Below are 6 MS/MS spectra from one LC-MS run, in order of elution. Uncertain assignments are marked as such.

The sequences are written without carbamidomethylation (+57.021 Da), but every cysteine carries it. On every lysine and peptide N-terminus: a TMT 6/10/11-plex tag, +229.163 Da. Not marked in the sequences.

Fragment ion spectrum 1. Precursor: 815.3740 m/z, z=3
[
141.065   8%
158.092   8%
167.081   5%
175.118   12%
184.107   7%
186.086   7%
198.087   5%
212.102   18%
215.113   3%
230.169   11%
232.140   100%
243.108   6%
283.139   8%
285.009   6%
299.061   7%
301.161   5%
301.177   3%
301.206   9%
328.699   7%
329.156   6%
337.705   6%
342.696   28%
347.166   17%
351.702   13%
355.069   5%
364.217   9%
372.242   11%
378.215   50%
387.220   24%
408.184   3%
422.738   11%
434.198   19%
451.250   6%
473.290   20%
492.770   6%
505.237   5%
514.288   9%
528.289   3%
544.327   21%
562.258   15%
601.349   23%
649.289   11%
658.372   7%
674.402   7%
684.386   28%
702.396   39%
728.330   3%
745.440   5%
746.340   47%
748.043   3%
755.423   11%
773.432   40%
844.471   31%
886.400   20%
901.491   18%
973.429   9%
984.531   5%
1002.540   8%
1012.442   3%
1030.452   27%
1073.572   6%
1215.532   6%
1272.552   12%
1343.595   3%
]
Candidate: AATAGTAAGTAGGQGS(ph)ASPSGASN(deam)GR with an M+1 precursor (prob. 90%)
Fragment annotation: 232.140 y2; 746.340 y8; 773.432 b7; 702.396 b6; 844.471 b8; 684.386 b6-18; 1030.452 y12-98; 601.349 b5; 544.327 b4; 886.400 y10-18; 473.290 b3; 434.198 y4; 901.491 b9; 347.166 y3; 562.258 y6; 175.118 y1; 1272.552 y15-98; 230.169 cleaved tag; 755.423 b7-18; 649.289 y7; 372.242 b2; 301.206 b1; 973.429 y11-98; 1002.540 b10; 158.092 y1-17; 186.086 int GQ; 674.402 a6; 1215.532 y14-98; 1073.572 b11; 329.156 y3-18; 243.108 int GGQ; 984.531 b10-18; 505.237 y5; 745.440 a7; 408.184 y9-18^2+; 1343.595 y16-98; 728.330 y8-18; 215.113 y2-17

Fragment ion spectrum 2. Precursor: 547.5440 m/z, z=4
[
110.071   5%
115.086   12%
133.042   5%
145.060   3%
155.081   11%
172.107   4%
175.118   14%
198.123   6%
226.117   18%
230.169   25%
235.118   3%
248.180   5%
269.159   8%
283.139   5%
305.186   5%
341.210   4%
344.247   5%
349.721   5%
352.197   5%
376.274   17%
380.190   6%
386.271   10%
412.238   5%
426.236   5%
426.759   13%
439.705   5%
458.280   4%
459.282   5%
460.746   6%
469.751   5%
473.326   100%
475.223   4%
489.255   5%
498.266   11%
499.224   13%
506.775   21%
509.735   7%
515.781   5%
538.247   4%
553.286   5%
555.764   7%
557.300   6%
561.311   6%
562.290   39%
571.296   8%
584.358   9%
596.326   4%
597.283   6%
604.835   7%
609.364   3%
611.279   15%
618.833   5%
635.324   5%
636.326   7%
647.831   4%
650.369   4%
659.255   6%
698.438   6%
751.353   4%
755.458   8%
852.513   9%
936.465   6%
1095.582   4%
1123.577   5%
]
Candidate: RPGS(ph)GGGASGQLPGPQPK with an M+1 precursor (prob. 99%)
Fragment annotation: 473.326 y2; 562.290 b11-98^2+; 230.169 cleaved tag; 226.117 int PQ; 376.274 y1; 611.279 b11^2+; 426.759 y6^2+; 155.081 int PG; 498.266 b10-98^2+; 386.271 b1; 852.513 y6; 584.358 y3-17; 755.458 y5; 509.735 b9-18^2+; 698.438 y4; 198.123 int PQ-28; 380.190 int PGPQ; 305.186 b4-98^2+; 469.751 b9-98^2+; 1123.577 b11-98; 618.833 b12-98^2+; 439.705 b7^2+; 349.721 y4^2+; 283.139 int GPQ; 426.236 b8-98^2+; 475.223 b8^2+; 341.210 y4-17^2+; 538.247 b10-18^2+; 609.364 b4-98; 145.060 int SG

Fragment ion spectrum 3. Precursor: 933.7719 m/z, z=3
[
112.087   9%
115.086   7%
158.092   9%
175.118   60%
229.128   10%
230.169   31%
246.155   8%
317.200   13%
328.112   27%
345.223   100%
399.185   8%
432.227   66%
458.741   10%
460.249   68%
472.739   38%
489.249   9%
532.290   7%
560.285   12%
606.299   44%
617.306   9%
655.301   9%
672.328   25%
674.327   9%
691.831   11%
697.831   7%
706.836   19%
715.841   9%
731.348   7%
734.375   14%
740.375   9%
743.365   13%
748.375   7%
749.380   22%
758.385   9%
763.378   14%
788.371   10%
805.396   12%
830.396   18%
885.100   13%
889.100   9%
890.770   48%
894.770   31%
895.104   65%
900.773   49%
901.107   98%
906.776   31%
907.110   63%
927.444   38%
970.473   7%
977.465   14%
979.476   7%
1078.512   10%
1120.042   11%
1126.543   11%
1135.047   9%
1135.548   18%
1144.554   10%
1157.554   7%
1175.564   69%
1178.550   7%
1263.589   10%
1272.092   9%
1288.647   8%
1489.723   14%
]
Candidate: SDGAGGGGRPST(ph)SNLPTFSAPDDVAR with an M+1 precursor (prob. 75%) or SDGAGGGGRPS(ph)TSNLPTFSAPDDVAR with an M+1 precursor (prob. 25%)
Fragment annotation (top candidate): 345.223 y3; 901.107 p-98^3+ isotope; 1175.564 y11; 460.249 y4; 432.227 b2; 175.118 y1; 900.773 p-98^3+; 606.299 b12-98^2+; 472.739 b9^2+; 230.169 cleaved tag; 328.112 int PDD; 672.328 y6; 706.836 b14-98^2+; 1135.548 y24-98^2+ isotope; 830.396 y8; 763.378 b15-98^2+; 977.465 y9; 1489.723 y14; 743.365 y7; 317.200 b1; 560.285 b4; 788.371 b8; 1263.589 b25-98^2+; 1078.512 y10; 229.128 y2-17; 1135.047 y24-98^2+; 112.087 imm(R-17); 158.092 y1-17; 489.249 b3; 617.306 b5; 674.327 b6; 1288.647 y12; 246.155 y2; 979.476 b19-98^2+; 731.348 b7; 532.290 a4; 1178.550 b23-98^2+; 1157.554 y11-18

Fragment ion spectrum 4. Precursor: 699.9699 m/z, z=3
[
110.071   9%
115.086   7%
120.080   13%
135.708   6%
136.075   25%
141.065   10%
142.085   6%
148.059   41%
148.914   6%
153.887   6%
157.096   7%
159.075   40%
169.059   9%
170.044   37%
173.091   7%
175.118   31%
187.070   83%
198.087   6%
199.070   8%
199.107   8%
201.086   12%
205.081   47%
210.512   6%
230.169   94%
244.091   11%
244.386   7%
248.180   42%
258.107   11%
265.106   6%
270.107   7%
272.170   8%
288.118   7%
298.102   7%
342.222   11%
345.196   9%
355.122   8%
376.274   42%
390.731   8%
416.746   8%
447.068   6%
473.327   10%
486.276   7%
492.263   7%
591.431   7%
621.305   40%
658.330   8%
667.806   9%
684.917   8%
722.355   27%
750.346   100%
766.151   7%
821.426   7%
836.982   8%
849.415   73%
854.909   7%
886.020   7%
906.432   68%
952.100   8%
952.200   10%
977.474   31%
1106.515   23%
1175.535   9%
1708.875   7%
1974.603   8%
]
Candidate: DFEEVGAESAEGAGEGEGE (prob. 99%)
Fragment annotation: 750.346 b4; 230.169 cleaved tag; 187.070 y2-18; 849.415 b5; 906.432 b6; 205.081 y2; 148.059 y1; 159.075 int SA; 621.305 b3; 977.474 b7; 722.355 a4; 1106.515 b8; 120.080 imm(F); 201.086 int AE; 244.091 int GEG; 258.107 int GAE; 141.065 int SA-18; 345.196 b1; 1175.535 b9-18; 492.263 b2; 821.426 a5; 270.107 int AES-18; 157.096 int VG; 173.091 int AE-28; 288.118 int AES

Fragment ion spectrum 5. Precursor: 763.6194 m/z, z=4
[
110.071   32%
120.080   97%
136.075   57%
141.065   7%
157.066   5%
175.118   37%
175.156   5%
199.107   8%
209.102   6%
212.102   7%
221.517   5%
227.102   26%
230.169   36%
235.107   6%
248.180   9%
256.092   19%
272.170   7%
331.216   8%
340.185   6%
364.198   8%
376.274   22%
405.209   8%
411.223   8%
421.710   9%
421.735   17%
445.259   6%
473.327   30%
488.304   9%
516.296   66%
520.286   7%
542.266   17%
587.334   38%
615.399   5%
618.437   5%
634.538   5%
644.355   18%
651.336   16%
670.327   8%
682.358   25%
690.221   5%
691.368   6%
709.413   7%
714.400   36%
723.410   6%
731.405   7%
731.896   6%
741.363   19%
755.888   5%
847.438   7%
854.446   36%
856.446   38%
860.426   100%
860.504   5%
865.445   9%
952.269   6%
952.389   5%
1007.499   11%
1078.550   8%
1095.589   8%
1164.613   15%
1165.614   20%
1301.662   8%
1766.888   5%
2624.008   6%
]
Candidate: TGGAAGTDFAYPELAHS(ph)QILAQHTER with an M+1 precursor (prob. 99%)
Fragment annotation: 860.426 b8; 120.080 imm(F); 516.296 b4; 136.075 imm(Y); 856.446 y15-98^2+; 587.334 b5; 175.118 y1; 230.169 cleaved tag; 854.446 y7; 110.071 imm(H); 227.102 int PE; 1165.614 y10-98 isotope; 741.363 y6; 644.355 b6; 542.266 y4; 651.336 y11-98^2+; 1164.613 y10-98; 1007.499 b9; 488.304 a4; 1301.662 y11-98; 1095.589 y9; 670.327 y5; 411.223 int PELA; 405.209 y3; 331.216 b1; 199.107 int PE-28; 340.185 int PEL; 235.107 int AY; 209.102 int AH; 445.259 b3

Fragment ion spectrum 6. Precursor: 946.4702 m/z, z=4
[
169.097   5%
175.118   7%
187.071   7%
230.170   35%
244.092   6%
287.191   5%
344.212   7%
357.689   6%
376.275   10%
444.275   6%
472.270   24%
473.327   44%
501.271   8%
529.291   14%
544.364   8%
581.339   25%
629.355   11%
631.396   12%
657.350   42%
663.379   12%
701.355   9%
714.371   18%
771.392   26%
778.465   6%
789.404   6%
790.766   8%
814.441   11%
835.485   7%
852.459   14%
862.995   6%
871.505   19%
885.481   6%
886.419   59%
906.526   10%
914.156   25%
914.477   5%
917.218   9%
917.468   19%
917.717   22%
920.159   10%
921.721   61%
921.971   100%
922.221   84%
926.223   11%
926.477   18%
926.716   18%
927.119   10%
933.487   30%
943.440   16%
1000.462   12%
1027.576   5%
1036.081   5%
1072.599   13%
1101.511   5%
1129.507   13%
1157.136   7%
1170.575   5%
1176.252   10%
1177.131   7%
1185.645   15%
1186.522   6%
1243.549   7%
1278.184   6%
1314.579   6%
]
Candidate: GGQGQGGDGGEGGAGGGGATLDIFRPRPS(ph)AGFSAPK with an M+1 precursor (prob. 99%)
Fragment annotation: 921.971 p-98^4+ isotope; 922.221 p-98^4+ 2nd isotope; 921.721 p-98^4+; 886.419 b8; 473.327 y2; 657.350 b5; 230.170 cleaved tag; 771.392 b7; 472.270 b3; 871.505 y14-98^2+; 714.371 b6; 943.440 b9; 1185.645 y22-98^2+; 529.291 b4; 1129.507 b11; 1072.599 y9-98; 1000.462 b10; 663.379 y11-98^2+; 631.396 y4; 629.355 a5; 376.275 y1; 906.526 y7; 544.364 y3; 835.485 y6; 1243.549 b13; 344.212 b2; 1157.136 y21-98^2+; 187.071 int GE; 1278.184 y25-98^2+; 444.275 a3; 1314.579 b14; 244.092 int GGE; 1186.522 b12; 778.465 y5; 1036.081 y17-98^2+; 1101.511 a11; 1170.575 y9; 287.191 b1; 169.097 int AP

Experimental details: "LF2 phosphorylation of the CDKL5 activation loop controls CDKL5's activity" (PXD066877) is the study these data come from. The sample under study is from Chlamydomonas reinhardtii. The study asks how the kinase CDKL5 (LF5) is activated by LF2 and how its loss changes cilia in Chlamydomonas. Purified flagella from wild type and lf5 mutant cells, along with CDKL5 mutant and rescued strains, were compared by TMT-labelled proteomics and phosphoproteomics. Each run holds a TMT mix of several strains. Conditions of this sample: method: TMT 6-plex, Q Exactive Plus. Enzyme used for proteolysis: trypsin. Precursors were fragmented using HCD.